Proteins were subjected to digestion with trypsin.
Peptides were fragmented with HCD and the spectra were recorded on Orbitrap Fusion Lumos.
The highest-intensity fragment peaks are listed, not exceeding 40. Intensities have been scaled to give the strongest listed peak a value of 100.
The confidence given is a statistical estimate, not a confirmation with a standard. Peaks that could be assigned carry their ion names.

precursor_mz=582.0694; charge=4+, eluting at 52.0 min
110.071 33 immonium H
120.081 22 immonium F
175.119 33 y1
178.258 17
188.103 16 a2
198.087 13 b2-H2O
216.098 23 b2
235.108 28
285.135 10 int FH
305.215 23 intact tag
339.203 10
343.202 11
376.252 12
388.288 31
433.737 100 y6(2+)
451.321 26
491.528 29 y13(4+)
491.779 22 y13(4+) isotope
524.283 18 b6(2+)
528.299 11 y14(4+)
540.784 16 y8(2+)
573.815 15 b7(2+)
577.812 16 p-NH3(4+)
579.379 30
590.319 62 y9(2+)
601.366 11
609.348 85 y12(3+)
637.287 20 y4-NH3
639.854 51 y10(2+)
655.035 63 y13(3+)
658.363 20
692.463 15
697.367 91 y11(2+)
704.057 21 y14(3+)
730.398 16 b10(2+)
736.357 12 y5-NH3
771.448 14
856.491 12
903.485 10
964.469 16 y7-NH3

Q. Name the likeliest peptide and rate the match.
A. NTFHK(+304.21)DVVVDLVC(+57.02)YRR (prob. 0.99)